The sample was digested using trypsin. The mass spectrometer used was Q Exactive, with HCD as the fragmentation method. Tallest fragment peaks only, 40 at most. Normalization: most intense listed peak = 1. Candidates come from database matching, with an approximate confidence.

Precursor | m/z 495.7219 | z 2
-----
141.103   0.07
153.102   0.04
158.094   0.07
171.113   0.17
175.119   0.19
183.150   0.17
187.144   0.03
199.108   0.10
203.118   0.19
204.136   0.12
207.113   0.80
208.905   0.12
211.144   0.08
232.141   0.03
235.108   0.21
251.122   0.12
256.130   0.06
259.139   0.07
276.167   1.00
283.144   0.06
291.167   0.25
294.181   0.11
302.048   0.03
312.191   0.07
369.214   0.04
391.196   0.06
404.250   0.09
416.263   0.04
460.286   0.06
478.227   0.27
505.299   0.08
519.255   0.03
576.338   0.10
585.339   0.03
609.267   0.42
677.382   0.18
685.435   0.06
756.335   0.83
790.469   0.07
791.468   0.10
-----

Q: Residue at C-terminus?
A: Arginine, written R.

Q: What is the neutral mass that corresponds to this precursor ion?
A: M = (m/z − 1.00728) × 2 = 989.429 Da.

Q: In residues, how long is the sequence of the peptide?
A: 8 residues.

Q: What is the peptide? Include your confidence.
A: AYFMSDTR, probability 99%

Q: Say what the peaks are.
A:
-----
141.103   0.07 [?]
153.102   0.04 [?]
158.094   0.07 [y1-NH3]
171.113   0.17 [?]
175.119   0.19 [y1]
183.150   0.17 [?]
187.144   0.03 [?]
199.108   0.10 [?]
203.118   0.19 [?]
204.136   0.12 [?]
207.113   0.80 [a2]
208.905   0.12 [?]
211.144   0.08 [?]
232.141   0.03 [?]
235.108   0.21 [b2]
251.122   0.12 [?]
256.130   0.06 [?]
259.139   0.07 [y2-NH3]
276.167   1.00 [y2]
283.144   0.06 [?]
291.167   0.25 [?]
294.181   0.11 [?]
302.048   0.03 [?]
312.191   0.07 [?]
369.214   0.04 [?]
391.196   0.06 [y3]
404.250   0.09 [?]
416.263   0.04 [?]
460.286   0.06 [?]
478.227   0.27 [y4]
505.299   0.08 [?]
519.255   0.03 [?]
576.338   0.10 [?]
585.339   0.03 [?]
609.267   0.42 [y5]
677.382   0.18 [?]
685.435   0.06 [?]
756.335   0.83 [y6]
790.469   0.07 [?]
791.468   0.10 [?]
-----

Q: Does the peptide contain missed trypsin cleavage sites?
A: None.

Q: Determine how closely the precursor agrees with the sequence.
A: The deviation from the calculated m/z of 495.7211 is +1.6 ppm.

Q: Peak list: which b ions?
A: b2.

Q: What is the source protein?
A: Secretogranin-1 (CHGB, P05060, Homo sapiens), residues 428 to 435.